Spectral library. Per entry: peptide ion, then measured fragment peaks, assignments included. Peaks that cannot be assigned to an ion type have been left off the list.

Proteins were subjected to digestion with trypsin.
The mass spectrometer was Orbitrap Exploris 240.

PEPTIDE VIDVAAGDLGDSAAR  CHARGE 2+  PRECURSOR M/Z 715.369
158.093,28.3 "y1-NH3" / 175.119,100.0 "y1" / 185.166,51.3 "a2" /
328.187,69.7 "b3" / 689.358,44.5 "y7" / 861.416,64.2 "y9" /
932.439,48.9 "y10" / 1003.485,91.5 "y11" / 1217.575,73.5 "y13"
Est. probability: 0.99

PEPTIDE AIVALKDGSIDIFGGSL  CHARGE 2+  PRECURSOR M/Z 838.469
157.134,63.1 "a2" / 185.129,62.5 "b2" / 201.124,69.1 "y2-H2O" /
219.134,33.6 "y2" / 258.145,18.8 "y3-H2O" / 284.197,48.8 "b3" /
315.167,26.0 "y4-H2O" / 342.203,19.5 "IDI internal" / 349.151,17.4 "FGGS internal" /
355.234,51.6 "b4" / 462.234,16.8 "y5-H2O" / 468.320,19.0 "b5" /
480.246,29.5 "y5" / 542.307,17.1 "b11^2+" / 1083.608,100.0 "b11" /
1196.690,21.5 "b12"
Est. probability: 0.99